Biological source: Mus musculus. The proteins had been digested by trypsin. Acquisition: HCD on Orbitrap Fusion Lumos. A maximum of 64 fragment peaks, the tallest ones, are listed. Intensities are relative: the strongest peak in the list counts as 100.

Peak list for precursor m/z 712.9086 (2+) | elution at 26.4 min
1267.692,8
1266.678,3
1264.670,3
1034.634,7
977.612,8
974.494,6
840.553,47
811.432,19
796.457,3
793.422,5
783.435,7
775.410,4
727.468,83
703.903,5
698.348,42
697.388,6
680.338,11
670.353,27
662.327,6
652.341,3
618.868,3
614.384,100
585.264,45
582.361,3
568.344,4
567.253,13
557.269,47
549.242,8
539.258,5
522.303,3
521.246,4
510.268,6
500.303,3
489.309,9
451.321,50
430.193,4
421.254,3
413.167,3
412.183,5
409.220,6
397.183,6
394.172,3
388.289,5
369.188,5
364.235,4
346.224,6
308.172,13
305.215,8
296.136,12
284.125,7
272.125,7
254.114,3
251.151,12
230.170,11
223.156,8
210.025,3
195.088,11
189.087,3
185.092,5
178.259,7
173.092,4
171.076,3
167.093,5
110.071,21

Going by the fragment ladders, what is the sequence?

The 2+ precursor at m/z 712.9086 corresponds to a neutral mass of 1423.803 Da.

y ions in order from the C-terminus, measured from water plus a proton (19.018):
y1 451.321: +432.303 = K(+304.21)
y2 614.384: +163.063 = Y
y3 727.468: +113.084 = L/I
y4 840.553: +113.085 = L/I
y5 977.612: +137.059 = H
y6 1034.634: +57.022 = G
Last y ion to MH+: 390.18 = an unread stretch

b series, read from the N-terminus, starting from a proton (1.007):
b2 189.087: +188.080 = tentatively G + M, or S + T, order unknown
b(n) 585.264: +396.177 = an unread stretch
b(n) 698.348: +113.084 = L/I
b(n) 811.432: +113.084 = L/I
b(n) 974.494: +163.062 = Y
Remaining mass between the last b ion and MH+ - H2O: 432.31 = K(+304.21)

Across the two ladders, b 189.087 to the complement of y 1034.634: 202.10 = tentatively A + M, or T + T, order unknown

Putting the steps together: [188.080][202.10]GHLLYK(tmtpro). This is not a full sequence. Any L could be I.

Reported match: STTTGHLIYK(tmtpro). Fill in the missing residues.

Gap 188.080 -> ST (188.080)
Gap 202.10 -> TT (202.095)
The whole peptide comes to 1423.800 Da, against 1423.803 measured.

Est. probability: 99%
Labelled peaks: 110.071 (imm H), 167.093 (int(GH-CO)), 171.076 (b2-H2O), 189.087 (b2), 195.088 (int(GH)), 223.156 (int(HL-CO)), 251.151 (int(HL)), 272.125 (b3-H2O), 296.136 (int(TGH)), 305.215 (intact tag), 308.172 (int(GHL)), 364.235 (int(HLI)), 397.183 (int(TTGH)), 409.220 (int(TGHL)), 421.254 (int(GHLI)), 430.193 (b5-H2O), 451.321 (y1), 489.309 (y5++), 557.269 (a6), 567.253 (b6-H2O), 568.344 (y7++), 585.264 (b6), 614.384 (y2), 618.868 (y8++), 670.353 (a7), 680.338 (b7-H2O), 698.348 (b7), 703.903 (precursor-H2O++), 727.468 (y3), 783.435 (a8), 793.422 (b8-H2O), 811.432 (b8), 840.553 (y4), 974.494 (b9), 977.612 (y5), 1034.634 (y6)